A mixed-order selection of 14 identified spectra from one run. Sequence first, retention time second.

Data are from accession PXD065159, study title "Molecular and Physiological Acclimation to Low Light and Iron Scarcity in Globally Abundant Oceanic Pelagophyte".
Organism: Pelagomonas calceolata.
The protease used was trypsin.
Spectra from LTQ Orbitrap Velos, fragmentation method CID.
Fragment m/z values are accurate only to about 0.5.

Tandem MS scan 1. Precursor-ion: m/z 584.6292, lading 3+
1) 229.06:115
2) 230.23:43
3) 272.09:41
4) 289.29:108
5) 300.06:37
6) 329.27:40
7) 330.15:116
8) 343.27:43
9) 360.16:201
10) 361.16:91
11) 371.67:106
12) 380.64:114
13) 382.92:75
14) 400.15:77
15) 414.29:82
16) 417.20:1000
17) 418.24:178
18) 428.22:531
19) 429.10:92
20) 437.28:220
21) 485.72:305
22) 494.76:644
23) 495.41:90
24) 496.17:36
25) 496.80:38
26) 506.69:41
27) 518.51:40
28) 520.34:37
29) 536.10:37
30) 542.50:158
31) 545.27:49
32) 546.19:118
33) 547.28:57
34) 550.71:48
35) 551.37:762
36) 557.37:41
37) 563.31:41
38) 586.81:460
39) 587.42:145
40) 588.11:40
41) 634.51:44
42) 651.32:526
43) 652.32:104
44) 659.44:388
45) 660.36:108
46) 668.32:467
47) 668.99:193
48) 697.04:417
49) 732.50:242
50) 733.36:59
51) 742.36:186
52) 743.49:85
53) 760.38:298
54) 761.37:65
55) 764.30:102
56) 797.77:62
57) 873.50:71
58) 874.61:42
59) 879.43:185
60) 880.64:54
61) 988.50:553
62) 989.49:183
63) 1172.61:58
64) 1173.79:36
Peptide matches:
- (tmt)-DADGATIDLAYGANR 0.99
Interpreted peaks:
417.20  y(4)
551.37  b(9)(2+)
494.76  b(8)(2+)
988.50  b(8)
428.22  b(7)-18(2+)
651.32  y(6)
668.32  b(11)(2+)
586.81  b(10)(2+)
697.04  b(12)(2+)
659.44  b(11)-18(2+) or b(5)
485.72  b(8)-18(2+)
760.38  b(6)
732.50  b(13)(2+)
437.28  b(7)(2+)
360.16  y(3)
668.99  y(13)(2+)
742.36  b(6)-18
879.43  y(8)
989.49  b(8) isotope
418.24  y(4) isotope
542.50  b(9)-18(2+)
330.15  b(5)(2+)
380.64  b(6)(2+)
289.29  y(2)
652.32  y(6) isotope
764.30  y(7)
743.49  b(6)-18 isotope
400.15  y(4)-17
382.92  y(7)(2+)
873.50  b(7)
761.37  b(6) isotope
1172.61  b(10)
343.27  y(3)-17
874.61  b(7) isotope
272.09  y(2)-17
563.31  y(5)-17
496.80  y(9)(2+)
1173.79  b(10) isotope
Elution time: 53.5 minutes

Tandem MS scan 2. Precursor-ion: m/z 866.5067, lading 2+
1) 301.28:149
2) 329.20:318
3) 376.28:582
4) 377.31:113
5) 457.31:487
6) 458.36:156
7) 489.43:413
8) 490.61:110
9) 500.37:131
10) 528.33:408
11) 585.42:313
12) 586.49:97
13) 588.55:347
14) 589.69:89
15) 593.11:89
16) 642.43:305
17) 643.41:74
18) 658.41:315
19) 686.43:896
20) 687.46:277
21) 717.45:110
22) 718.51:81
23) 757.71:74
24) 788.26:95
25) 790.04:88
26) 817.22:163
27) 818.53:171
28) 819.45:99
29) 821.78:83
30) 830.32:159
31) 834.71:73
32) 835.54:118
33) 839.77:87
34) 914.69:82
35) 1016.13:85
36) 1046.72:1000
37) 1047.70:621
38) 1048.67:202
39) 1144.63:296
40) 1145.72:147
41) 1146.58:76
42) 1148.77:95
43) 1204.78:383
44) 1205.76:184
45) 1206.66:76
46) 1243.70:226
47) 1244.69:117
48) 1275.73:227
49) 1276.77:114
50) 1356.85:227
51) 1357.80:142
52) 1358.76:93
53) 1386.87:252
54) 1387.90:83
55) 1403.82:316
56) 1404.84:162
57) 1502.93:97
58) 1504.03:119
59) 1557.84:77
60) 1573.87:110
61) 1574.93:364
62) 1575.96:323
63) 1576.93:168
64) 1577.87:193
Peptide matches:
- (tmt)-VQAGTPMTEVIK(tmt) 0.99
Interpreted peaks:
1046.72  y(7)
686.43  b(5)
1047.70  y(7) isotope
376.28  y(1)
457.31  b(2)
489.43  y(2)
528.33  b(3)
1204.78  y(9)
588.55  y(3)
329.20  b(1)
1403.82  y(11)
658.41  a(5)
585.42  b(4)
1144.63  b(9)
687.46  b(5) isotope
1386.87  y(11)-17
1275.73  y(10)
1356.85  b(11)
1243.70  b(10)
1205.76  y(9) isotope
818.53  y(5)
1404.84  y(11) isotope
458.36  b(2) isotope
301.28  a(1)
1145.72  b(9) isotope
1357.80  b(11) isotope
500.37  a(3)
1244.69  b(10) isotope
1276.77  y(10) isotope
377.31  y(1) isotope
717.45  y(4)
490.61  y(2) isotope
819.45  y(5) isotope
586.49  b(4) isotope
589.69  y(3) isotope
1387.90  y(11)-17 isotope
914.69  b(7)
Elution time: 56.2 minutes

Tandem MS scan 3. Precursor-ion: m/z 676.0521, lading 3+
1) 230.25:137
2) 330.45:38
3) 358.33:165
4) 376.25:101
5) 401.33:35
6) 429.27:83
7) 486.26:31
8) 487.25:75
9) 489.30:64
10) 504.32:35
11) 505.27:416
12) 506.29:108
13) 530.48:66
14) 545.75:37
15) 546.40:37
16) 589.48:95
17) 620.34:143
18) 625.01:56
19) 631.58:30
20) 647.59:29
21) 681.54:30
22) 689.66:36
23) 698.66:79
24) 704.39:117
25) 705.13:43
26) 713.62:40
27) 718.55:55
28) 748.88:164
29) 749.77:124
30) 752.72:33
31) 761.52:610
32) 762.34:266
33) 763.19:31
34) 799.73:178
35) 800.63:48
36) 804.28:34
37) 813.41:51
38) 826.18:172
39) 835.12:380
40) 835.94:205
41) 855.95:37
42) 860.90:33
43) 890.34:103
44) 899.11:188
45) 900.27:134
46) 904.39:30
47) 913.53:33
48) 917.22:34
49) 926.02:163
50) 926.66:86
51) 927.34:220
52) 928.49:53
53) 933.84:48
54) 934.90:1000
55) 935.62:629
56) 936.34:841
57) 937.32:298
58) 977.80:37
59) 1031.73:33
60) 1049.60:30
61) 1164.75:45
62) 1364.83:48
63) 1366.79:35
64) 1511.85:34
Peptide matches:
- (tmt)-QATTSMSLK(tmt)DEK(tmt) 0.99
Interpreted peaks:
936.34  b(7)
761.52  b(10)(2+)
505.27  y(2)
835.12  y(11)(2+)
937.32  b(7) isotope
799.73  y(10)(2+)
826.18  b(11)(2+) or y(11)-18(2+)
358.33  b(1) or y(1)-18
748.88  y(9)(2+)
620.34  y(3)
704.39  b(9)(2+)
506.29  y(2) isotope
376.25  y(1)
589.48  y(6)(2+)
429.27  b(2)
698.66  y(8)(2+)
487.25  y(2)-18
489.30  y(4)(2+)
545.75  y(5)(2+)
401.33  a(2)
1049.60  b(8)
Elution time: 44.2 minutes

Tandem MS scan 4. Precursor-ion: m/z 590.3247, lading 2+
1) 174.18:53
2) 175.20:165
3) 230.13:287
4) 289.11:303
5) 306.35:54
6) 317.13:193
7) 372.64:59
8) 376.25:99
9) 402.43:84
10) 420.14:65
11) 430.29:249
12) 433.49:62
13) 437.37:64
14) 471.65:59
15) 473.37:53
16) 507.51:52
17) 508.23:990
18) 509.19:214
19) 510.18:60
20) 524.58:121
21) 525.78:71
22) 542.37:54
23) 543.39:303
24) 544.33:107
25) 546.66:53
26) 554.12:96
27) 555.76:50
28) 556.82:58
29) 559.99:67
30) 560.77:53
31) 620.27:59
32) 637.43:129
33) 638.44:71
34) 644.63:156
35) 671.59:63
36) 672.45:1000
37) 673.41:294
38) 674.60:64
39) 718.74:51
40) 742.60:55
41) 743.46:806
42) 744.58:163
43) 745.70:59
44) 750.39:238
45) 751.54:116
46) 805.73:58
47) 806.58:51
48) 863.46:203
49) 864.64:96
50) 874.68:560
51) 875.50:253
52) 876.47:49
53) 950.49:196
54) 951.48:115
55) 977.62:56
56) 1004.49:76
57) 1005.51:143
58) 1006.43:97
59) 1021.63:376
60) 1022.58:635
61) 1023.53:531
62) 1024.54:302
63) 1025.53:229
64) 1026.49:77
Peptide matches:
- (tmt)-SILEAMMR 0.99
Interpreted peaks:
672.45  b(4)
508.23  y(4)
743.46  b(5)
874.68  b(6)
543.39  b(3)
289.11  a(1) or y(2)-17
673.41  b(4) isotope
875.50  b(6) isotope
430.29  b(2)
750.39  y(6)
509.19  y(4) isotope
863.46  y(7)
317.13  b(1)
175.20  y(1)
744.58  b(5) isotope
1005.51  b(7)
637.43  y(5)
751.54  y(6) isotope
544.33  b(3) isotope
1006.43  b(7) isotope
864.64  y(7) isotope
402.43  a(2)
638.44  y(5) isotope
420.14  y(3)-17
620.27  y(5)-17
977.62  a(7)
Elution time: 66.5 minutes

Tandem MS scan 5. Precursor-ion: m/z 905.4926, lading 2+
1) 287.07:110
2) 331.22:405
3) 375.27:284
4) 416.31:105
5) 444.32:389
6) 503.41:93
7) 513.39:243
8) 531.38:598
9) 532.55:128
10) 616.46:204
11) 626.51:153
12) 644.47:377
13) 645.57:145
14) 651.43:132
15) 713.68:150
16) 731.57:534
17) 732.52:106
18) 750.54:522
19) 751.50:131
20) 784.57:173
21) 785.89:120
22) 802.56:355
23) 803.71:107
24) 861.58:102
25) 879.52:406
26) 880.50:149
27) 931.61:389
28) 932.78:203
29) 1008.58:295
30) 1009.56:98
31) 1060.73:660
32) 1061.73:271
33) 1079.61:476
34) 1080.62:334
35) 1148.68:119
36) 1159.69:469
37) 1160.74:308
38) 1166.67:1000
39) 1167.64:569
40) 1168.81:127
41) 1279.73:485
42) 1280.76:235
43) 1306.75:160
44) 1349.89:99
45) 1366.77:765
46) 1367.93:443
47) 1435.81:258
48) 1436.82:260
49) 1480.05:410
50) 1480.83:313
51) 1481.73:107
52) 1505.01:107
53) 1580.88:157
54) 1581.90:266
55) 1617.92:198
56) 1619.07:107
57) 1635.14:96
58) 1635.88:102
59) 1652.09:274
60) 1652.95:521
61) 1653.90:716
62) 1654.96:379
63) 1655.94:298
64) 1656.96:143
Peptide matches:
- (tmt)-TLSLSAEEVFESIR 0.99
Interpreted peaks:
1166.67  y(10)
1366.77  y(12)
1060.73  b(8)
531.38  b(3)
1167.64  y(10) isotope
731.57  b(5)
750.54  y(6)
1279.73  y(11)
1079.61  y(9)
1159.69  b(9)
1367.93  y(12) isotope
879.52  y(7)
331.22  b(1)
444.32  b(2)
931.61  b(7)
644.47  b(4)
802.56  b(6)
1080.62  y(9) isotope
1160.74  b(9) isotope
1008.58  y(8)
375.27  y(3)
1061.73  b(8) isotope
1436.82  b(11) isotope
1435.81  b(11)
513.39  b(3)-18
1280.76  y(11) isotope
616.46  a(4)
932.78  b(7) isotope
1617.92  b(13)-18
784.57  b(6)-18
1306.75  b(10)
626.51  b(4)-18
880.50  y(7) isotope
645.57  b(4) isotope
651.43  y(5)
751.50  y(6) isotope
532.55  b(3) isotope
1148.68  y(10)-18
803.71  b(6) isotope
1619.07  b(13)-18 isotope
732.52  b(5) isotope
416.31  a(2)
861.58  y(7)-18
1635.88  b(13)
1009.56  y(8) isotope
503.41  a(3)
Elution time: 72.2 minutes

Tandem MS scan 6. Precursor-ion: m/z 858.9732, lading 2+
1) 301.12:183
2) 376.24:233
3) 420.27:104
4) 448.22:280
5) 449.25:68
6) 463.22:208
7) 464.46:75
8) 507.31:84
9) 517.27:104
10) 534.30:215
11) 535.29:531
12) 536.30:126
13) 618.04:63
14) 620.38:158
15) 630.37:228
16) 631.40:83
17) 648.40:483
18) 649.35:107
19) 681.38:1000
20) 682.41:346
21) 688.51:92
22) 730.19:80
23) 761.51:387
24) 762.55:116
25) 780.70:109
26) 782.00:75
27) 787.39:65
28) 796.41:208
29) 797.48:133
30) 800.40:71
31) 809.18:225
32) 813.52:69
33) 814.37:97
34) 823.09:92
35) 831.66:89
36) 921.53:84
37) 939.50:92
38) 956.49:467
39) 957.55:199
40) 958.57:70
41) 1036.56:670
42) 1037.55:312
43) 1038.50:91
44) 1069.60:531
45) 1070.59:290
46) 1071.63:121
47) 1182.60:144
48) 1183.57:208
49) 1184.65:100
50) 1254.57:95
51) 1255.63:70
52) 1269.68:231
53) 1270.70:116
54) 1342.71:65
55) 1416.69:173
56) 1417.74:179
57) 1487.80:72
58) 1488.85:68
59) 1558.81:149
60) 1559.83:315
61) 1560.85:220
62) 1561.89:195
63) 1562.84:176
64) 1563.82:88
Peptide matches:
- (tmt)-AFSILC(cam)DFASK(tmt) 0.99
Interpreted peaks:
681.38  y(4)
1036.56  b(7)
535.29  b(3)
1069.60  y(7)
648.40  b(4)
956.49  y(6)
761.51  b(5)
682.41  y(4) isotope
1037.55  b(7) isotope
1070.59  y(7) isotope
448.22  b(2)
376.24  y(1)
1269.68  y(9)
630.37  b(4)-18
534.30  y(3)
796.41  y(5)
1183.57  b(8)
463.22  y(2)
957.55  y(6) isotope
301.12  b(1)
1417.74  y(10) isotope
1416.69  y(10)
620.38  a(4)
1182.60  y(8)
797.48  y(5) isotope
536.30  b(3) isotope
762.55  b(5) isotope
1270.70  y(9) isotope
649.35  b(4) isotope
517.27  b(3)-18 or y(3)-17
420.27  a(2)
1184.65  b(8) isotope
1254.57  b(9)
939.50  y(6)-17
507.31  a(3)
921.53  b(6)
631.40  b(4)-18 isotope
1255.63  b(9) isotope
449.25  b(2) isotope
Elution time: 72.5 minutes

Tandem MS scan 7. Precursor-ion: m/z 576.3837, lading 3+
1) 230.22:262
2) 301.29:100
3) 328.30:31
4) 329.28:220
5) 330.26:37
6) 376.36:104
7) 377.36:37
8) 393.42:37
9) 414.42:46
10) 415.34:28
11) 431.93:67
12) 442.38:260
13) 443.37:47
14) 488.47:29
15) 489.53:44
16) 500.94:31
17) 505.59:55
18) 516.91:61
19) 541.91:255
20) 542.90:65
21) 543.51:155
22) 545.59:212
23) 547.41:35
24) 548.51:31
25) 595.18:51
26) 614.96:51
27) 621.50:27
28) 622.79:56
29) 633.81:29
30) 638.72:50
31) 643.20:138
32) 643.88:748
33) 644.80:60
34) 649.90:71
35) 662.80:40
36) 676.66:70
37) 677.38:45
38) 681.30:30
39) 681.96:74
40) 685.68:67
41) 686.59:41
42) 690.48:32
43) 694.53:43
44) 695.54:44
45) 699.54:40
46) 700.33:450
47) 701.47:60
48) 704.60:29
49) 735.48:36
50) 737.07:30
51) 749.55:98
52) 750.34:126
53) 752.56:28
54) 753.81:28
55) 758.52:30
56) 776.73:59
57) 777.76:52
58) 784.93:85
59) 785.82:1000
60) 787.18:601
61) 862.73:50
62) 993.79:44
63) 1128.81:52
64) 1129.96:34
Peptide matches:
- (tmt)-VLPVGGIK(tmt)EK(tmt) 0.99
Interpreted peaks:
643.88  y(8)(2+)
700.33  y(9)(2+)
442.38  b(2)
329.28  b(1)
545.59  y(6)(2+)
376.36  y(1)
301.29  a(1)
676.66  b(9)(2+)
516.91  y(5)(2+)
595.18  y(7)(2+)
862.73  y(3)
443.37  b(2) isotope
414.42  a(2)
695.54  b(5)
377.36  y(1) isotope
752.56  b(6)
Elution time: 52.8 minutes

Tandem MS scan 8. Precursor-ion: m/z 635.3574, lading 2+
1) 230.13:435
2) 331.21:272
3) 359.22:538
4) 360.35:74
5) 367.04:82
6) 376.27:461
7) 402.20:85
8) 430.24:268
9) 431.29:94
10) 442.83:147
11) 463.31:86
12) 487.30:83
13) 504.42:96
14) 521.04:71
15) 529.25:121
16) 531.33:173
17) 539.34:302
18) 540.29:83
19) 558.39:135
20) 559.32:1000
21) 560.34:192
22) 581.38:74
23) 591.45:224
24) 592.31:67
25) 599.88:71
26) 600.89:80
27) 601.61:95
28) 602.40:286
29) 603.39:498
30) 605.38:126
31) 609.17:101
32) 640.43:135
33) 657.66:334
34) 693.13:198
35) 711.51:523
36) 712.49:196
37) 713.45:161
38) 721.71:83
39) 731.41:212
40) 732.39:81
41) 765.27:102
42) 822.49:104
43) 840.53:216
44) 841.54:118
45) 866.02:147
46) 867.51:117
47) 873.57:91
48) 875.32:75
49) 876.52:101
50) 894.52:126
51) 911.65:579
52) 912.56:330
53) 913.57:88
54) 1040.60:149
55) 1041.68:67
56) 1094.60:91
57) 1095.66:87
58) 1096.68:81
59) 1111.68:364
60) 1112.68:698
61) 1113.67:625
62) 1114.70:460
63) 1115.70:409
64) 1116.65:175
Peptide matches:
- (tmt)-EAEATYK(tmt) 0.99
Interpreted peaks:
559.32  b(3)
911.65  y(6)
359.22  b(1)
711.51  y(4)
376.27  y(1)
912.56  y(6) isotope
539.34  y(2)
602.40  a(4)
331.21  a(1)
430.24  b(2)
840.53  y(5)
731.41  b(5)
712.49  y(4) isotope
560.34  b(3) isotope
531.33  a(3)
640.43  y(3)
894.52  b(6) or y(6)-17
841.54  y(5) isotope
822.49  y(5)-18
876.52  b(6)-18
431.29  b(2) isotope
402.20  a(2)
540.29  y(2) isotope
732.39  b(5) isotope
360.35  b(1) isotope
Elution time: 39.1 minutes

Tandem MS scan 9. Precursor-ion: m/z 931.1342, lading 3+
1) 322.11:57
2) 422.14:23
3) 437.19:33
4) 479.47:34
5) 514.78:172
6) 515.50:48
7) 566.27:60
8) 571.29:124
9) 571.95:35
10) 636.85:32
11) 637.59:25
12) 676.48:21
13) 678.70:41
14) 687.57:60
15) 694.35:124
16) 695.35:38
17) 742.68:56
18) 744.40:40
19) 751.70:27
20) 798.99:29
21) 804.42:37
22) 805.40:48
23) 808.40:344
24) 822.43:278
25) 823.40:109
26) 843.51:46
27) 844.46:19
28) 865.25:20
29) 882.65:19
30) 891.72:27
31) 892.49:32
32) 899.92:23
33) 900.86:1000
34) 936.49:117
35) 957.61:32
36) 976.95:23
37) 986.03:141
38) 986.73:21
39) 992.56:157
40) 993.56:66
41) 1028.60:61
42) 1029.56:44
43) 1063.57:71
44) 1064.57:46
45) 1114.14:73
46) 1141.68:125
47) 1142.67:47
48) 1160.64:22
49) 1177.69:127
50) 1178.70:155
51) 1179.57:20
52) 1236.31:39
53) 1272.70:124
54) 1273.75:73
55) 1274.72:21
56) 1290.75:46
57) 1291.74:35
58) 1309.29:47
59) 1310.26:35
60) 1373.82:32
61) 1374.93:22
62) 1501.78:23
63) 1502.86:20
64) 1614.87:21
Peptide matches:
- (tmt)-AAAADDVNALMTQLNAAVQQEDFR 0.99
Interpreted peaks:
900.86  b(16)(2+)
808.40  b(14)(2+)
822.43  y(6)
514.78  b(9)(2+)
992.56  y(8)
1177.69  y(10)
1141.68  b(10)
1272.70  b(11)
571.29  b(10)(2+)
694.35  y(5)
823.40  y(6) isotope
1063.57  y(9)
993.56  y(8) isotope
1028.60  b(9)
687.57  b(12)(2+)
566.27  y(4)
322.11  y(2)
805.40  y(6)-17
1309.29  b(23)(2+)
1142.67  b(10) isotope
1064.57  y(9) isotope
843.51  b(7)
1290.75  y(11)
1029.56  b(9) isotope
744.40  b(6)
695.35  y(5) isotope
804.42  y(6)-18
1291.74  y(11) isotope
437.19  y(3)
1373.82  b(12)
957.61  b(8)
798.99  b(14)-18(2+)
1501.78  b(13)
1160.64  y(10)-17
1374.93  b(12) isotope
1614.87  b(14)
1502.86  b(13) isotope
844.46  b(7) isotope
Elution time: 74.6 minutes

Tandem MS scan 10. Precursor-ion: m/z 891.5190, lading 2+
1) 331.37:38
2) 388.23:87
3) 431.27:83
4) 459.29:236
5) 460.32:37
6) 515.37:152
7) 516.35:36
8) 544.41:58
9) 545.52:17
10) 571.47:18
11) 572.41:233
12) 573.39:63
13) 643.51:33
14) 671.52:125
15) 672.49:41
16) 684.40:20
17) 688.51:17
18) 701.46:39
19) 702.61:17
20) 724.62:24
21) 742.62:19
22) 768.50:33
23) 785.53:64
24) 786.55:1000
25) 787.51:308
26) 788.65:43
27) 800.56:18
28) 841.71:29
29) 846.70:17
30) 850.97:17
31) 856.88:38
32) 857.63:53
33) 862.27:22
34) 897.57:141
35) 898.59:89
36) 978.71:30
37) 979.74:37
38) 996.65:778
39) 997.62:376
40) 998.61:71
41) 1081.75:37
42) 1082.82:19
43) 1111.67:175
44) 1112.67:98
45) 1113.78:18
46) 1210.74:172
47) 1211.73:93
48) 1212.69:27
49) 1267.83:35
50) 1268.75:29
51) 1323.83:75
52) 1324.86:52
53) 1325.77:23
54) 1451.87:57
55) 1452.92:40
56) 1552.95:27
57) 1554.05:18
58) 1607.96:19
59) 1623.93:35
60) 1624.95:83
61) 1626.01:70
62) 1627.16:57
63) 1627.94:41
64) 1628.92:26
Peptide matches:
- (tmt)-TGAIVDVPVGEGLLGR 0.99
Interpreted peaks:
786.55  b(6)
996.65  y(10)
997.62  y(10) isotope
787.51  b(6) isotope
459.29  b(3)
572.41  b(4)
1111.67  y(11)
1210.74  y(12)
515.37  y(5)
897.57  y(9)
671.52  b(5)
1112.67  y(11) isotope
1211.73  y(12) isotope
898.59  y(9) isotope
388.23  b(2)
431.27  a(3)
1323.83  y(13)
573.39  b(4) isotope
544.41  a(4)
1451.87  y(15)
857.63  a(7)
672.49  b(5) isotope
1452.92  y(15) isotope
701.46  y(7)
331.37  b(1)
1081.75  b(9)
460.32  b(3) isotope
979.74  y(10)-17
516.35  y(5) isotope
1267.83  b(11)
768.50  b(6)-18
643.51  a(5)
978.71  y(10)-18
1268.75  b(11) isotope
684.40  y(7)-17
1607.96  b(15)
1082.82  b(9) isotope
800.56  y(8)
702.61  y(7) isotope
Elution time: 65.6 minutes

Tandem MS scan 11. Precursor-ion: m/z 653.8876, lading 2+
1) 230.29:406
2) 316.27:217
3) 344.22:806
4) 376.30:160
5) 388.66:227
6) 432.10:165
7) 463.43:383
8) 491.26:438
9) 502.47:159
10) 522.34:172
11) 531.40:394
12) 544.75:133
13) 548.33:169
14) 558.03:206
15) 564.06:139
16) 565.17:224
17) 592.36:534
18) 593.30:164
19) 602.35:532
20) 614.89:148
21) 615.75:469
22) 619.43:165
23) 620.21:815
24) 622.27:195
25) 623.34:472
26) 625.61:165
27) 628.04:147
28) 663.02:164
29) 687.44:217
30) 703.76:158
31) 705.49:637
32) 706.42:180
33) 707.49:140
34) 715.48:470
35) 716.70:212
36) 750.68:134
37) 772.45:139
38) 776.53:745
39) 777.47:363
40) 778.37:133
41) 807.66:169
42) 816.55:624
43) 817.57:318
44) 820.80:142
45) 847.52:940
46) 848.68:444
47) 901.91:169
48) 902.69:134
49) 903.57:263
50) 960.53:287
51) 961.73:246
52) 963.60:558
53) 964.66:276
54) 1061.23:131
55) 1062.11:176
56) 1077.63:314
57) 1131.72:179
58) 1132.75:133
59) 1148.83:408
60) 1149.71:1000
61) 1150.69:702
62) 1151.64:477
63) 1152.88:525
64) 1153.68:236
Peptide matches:
- (tmt)-NFTLAALTAR 0.99
Interpreted peaks:
847.52  b(6)
344.22  b(1)
776.53  b(5)
705.49  b(4)
816.55  y(8)
963.60  y(9)
592.36  b(3)
602.35  y(6)
715.48  y(7)
848.68  b(6) isotope
491.26  b(2)
531.40  y(5)
463.43  a(2)
777.47  b(5) isotope
817.57  y(8) isotope
960.53  b(7)
964.66  y(9) isotope
316.27  a(1)
687.44  b(4)-18
706.42  b(4) isotope
593.30  b(3) isotope
Elution time: 63.9 minutes

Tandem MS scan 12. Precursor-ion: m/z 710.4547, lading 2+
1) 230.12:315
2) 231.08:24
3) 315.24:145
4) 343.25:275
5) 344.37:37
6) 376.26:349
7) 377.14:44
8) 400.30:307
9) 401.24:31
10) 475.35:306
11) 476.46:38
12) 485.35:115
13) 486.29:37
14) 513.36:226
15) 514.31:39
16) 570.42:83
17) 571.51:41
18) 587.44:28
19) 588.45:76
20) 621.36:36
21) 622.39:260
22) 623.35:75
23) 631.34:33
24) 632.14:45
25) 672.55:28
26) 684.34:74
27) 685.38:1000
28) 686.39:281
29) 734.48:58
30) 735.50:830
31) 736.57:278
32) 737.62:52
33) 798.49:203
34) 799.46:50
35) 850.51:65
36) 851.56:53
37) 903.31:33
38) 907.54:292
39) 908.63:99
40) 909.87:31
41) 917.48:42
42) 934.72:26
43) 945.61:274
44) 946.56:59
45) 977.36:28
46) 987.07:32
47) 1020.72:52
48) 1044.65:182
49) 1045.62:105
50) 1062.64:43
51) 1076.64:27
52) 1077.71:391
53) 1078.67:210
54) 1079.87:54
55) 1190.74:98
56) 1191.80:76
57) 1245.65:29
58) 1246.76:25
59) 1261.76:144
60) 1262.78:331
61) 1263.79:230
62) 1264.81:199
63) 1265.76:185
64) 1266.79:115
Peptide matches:
- (tmt)-IGLGDLFVK(tmt) 0.99
Interpreted peaks:
685.38  b(5)
735.50  y(4)
1077.71  y(8)
376.26  y(1)
400.30  b(2)
475.35  y(2)
907.54  y(6)
686.39  b(5) isotope
736.57  y(4) isotope
343.25  b(1)
945.61  b(7)
622.39  y(3)
513.36  b(3)
1078.67  y(8) isotope
798.49  b(6)
1044.65  b(8)
315.24  a(1)
485.35  a(3)
1045.62  b(8) isotope
908.63  y(6) isotope
570.42  b(4)
623.35  y(3) isotope
850.51  y(5)
946.56  b(7) isotope
1020.72  y(7)
799.46  b(6) isotope
377.14  y(1) isotope
571.51  b(4) isotope
514.31  b(3) isotope
476.46  y(2) isotope
401.24  b(2) isotope
Elution time: 71.4 minutes

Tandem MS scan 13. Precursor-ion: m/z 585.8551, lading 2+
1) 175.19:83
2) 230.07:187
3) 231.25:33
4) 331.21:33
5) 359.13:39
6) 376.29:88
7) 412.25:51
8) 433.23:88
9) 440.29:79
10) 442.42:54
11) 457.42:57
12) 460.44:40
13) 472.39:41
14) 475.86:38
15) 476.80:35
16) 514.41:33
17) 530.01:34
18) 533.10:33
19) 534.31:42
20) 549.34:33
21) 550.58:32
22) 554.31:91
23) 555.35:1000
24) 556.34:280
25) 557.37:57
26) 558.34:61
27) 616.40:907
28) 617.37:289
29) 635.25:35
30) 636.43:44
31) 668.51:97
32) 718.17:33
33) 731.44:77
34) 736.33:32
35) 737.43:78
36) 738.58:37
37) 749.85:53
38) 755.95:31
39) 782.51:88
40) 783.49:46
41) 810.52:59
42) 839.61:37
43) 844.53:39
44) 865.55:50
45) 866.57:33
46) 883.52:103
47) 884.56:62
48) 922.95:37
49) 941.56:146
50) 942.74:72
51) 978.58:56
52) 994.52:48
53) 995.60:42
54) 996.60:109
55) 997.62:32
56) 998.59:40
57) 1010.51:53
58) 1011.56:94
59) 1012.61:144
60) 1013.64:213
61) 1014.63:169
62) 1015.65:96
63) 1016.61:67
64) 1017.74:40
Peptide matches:
- (tmt)-PLDINTIR 0.99
Interpreted peaks:
555.35  b(3)
616.40  y(5)
617.37  y(5) isotope
556.34  b(3) isotope
996.60  b(7)
883.52  b(6)
668.51  b(4)
782.51  b(5)
175.19  y(1)
440.29  b(2)
731.44  y(6)
884.56  b(6) isotope
978.58  b(7)-18
412.25  a(2)
865.55  b(6)-18
783.49  b(5) isotope
844.53  y(7)
997.62  b(7) isotope
Elution time: 56.2 minutes

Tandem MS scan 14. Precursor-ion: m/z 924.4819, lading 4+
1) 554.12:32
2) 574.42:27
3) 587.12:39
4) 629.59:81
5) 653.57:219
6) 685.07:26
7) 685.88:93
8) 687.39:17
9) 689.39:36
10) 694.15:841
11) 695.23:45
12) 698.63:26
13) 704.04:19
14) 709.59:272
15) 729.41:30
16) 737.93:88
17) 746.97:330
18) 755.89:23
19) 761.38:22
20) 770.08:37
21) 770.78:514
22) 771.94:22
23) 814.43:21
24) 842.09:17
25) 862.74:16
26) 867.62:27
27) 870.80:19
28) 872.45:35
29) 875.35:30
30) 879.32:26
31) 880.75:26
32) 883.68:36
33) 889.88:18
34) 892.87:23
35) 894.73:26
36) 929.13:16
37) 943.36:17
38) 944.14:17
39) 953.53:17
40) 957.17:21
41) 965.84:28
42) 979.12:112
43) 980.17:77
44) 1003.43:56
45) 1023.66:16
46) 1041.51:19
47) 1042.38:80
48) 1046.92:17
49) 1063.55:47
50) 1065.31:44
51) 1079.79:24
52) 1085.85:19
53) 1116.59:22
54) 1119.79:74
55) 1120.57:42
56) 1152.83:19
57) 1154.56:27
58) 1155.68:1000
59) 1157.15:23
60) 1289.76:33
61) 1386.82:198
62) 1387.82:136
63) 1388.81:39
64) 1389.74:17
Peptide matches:
- (tmt)-K(tmt)LC(cam)GDNNLHFVEAPALAPPEFNIDAADAAR 0.99
Interpreted peaks:
694.15  y(13)(2+)
770.78  b(17)(3+)
746.97  b(16)(3+)
1386.82  y(13)
1387.82  y(13) isotope
979.12  b(13)(2+)
1119.79  b(16)(2+)
1063.55  y(10)
689.39  y(7)
1289.76  y(12)
574.42  y(6)
Elution time: 64.7 minutes